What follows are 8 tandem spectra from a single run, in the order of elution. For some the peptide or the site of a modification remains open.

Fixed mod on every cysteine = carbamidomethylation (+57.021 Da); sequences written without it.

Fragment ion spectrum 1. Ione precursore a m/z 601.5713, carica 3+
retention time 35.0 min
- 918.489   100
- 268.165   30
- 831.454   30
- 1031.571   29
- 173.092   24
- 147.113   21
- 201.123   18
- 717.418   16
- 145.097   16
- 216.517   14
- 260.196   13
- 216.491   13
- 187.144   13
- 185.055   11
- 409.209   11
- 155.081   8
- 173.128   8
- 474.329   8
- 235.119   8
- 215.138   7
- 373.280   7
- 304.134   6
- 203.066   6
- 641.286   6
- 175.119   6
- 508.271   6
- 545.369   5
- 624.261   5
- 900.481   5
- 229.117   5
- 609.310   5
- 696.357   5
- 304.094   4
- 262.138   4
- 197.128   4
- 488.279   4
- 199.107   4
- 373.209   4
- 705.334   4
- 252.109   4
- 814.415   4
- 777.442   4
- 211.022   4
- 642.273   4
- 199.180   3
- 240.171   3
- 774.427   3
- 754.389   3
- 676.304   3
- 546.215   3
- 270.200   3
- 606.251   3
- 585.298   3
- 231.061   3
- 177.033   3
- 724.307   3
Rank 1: no peptide assigned

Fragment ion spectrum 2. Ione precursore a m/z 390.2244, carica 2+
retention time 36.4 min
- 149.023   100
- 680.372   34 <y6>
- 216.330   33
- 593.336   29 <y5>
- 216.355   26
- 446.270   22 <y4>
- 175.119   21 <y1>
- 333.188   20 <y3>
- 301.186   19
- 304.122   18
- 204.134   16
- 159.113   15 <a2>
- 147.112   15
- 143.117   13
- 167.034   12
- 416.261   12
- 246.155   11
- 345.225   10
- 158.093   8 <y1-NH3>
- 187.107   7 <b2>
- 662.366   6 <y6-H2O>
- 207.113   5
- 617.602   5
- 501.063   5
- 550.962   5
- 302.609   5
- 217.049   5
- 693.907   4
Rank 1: VSFLTGR (probable)
Monoisotopic mass: 778.4337 Da; Precursor mass error: +0.7 ppm

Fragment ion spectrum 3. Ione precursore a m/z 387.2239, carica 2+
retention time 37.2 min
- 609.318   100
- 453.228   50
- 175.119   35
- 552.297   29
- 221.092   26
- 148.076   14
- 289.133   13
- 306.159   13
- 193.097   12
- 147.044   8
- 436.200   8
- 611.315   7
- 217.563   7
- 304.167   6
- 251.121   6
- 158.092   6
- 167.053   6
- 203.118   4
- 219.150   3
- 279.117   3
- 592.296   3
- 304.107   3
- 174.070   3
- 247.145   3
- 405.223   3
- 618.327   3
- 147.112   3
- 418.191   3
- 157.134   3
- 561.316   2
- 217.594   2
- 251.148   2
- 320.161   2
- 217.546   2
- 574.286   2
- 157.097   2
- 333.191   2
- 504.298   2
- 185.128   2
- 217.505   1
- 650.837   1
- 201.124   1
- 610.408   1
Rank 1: unidentified

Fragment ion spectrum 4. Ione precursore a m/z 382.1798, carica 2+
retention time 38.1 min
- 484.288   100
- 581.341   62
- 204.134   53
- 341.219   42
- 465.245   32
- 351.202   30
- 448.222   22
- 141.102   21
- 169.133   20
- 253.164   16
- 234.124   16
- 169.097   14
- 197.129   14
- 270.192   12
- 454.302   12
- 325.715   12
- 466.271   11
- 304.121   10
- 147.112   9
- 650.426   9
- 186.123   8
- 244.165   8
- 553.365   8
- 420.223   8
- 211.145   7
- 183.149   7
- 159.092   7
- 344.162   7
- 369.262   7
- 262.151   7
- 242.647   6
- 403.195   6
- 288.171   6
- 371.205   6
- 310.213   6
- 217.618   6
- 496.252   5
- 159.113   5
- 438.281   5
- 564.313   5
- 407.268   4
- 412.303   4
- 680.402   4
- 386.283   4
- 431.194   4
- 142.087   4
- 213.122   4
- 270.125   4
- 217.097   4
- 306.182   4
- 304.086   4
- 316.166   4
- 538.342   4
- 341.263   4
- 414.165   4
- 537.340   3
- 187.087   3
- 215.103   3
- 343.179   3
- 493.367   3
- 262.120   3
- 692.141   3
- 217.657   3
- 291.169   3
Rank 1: no reliable match

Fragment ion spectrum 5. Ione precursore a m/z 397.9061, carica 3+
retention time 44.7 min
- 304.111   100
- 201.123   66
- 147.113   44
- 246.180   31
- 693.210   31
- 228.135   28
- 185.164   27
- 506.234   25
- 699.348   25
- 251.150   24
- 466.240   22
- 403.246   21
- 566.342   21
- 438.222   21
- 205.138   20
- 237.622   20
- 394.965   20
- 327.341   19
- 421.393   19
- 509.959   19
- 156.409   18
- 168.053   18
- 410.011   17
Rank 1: no peptide assigned

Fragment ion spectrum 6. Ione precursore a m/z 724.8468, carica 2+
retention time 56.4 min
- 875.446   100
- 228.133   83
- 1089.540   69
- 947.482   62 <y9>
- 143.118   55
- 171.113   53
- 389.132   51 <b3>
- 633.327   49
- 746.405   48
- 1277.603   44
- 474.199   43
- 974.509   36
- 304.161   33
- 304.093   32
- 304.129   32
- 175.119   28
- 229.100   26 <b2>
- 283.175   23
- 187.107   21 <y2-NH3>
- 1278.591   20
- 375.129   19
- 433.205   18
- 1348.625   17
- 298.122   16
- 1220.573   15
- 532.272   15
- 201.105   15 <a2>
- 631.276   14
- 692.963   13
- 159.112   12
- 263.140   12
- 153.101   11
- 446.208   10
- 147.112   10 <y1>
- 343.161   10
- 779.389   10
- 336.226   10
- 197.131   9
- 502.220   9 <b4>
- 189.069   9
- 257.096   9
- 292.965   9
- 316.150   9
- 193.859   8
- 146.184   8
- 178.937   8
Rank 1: PMCIPPSYADLGK (outside chance); alternatively AVGCWEKADLGDK (outside chance)
Another sequence also explains some of the peaks.
Further peaks fit a co-eluting peptide: VAGMDVELTVEER (2+, m/z 724.36): b2 171.11, y1 175.12, b3 228.13, y2 304.16, y3 433.21, b5 474.20, y4 532.27, y6 746.41, y7 875.45, y8 974.51, y9 1089.54, y10 1220.57, y11 1277.60

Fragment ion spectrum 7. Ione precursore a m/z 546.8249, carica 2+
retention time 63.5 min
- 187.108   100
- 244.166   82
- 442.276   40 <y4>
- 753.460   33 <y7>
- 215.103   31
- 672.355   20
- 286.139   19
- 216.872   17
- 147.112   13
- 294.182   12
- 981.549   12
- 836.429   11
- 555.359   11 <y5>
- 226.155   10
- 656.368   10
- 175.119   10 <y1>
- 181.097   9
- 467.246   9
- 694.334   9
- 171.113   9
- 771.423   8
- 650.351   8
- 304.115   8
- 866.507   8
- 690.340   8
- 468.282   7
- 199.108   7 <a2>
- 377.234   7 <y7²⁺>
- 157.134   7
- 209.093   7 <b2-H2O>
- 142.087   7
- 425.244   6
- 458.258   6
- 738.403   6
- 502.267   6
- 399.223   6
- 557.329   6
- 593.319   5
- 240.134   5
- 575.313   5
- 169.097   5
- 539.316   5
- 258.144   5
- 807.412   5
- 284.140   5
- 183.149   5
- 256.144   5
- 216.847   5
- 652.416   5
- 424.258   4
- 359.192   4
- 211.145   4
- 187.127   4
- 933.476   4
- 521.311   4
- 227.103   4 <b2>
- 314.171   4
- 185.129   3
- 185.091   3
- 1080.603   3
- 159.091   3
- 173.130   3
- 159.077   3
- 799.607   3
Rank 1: EPLPTLPLGR (favoured)
Further peaks fit a co-eluting peptide: DVAIKEPLVDVVDPK (3+, m/z 546.31): y1 147.11, b2 215.10, y2 244.17, b3 286.14, y3 359.19, b4 399.22, y4 458.26, y5 557.33, y6 672.36, y7 771.42

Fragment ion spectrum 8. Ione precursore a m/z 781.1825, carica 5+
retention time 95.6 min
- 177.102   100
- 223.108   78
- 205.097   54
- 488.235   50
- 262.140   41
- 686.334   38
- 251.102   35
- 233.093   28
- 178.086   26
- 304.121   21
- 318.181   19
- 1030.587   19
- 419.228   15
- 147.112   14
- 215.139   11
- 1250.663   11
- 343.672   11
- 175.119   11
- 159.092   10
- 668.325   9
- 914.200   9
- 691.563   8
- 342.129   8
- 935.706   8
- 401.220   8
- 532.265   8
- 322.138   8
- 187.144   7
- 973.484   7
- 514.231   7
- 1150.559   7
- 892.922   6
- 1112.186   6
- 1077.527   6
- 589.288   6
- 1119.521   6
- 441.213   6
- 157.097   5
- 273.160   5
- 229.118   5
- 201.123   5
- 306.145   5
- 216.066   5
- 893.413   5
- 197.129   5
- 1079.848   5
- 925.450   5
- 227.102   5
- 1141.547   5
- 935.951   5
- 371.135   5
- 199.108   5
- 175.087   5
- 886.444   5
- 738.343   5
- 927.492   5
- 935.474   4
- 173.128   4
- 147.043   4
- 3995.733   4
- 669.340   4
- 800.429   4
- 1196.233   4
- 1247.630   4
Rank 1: unidentified

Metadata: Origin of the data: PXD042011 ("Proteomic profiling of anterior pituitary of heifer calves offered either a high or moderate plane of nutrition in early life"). The analysed material came from Bos taurus. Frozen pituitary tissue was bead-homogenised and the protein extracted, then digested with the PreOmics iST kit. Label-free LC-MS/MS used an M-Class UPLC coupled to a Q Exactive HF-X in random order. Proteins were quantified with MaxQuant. Experimental condition: material: anterior pituitary; time: 21 weeks of age. enzyme=trypsin. The technique used to fragment the peptides was HCD.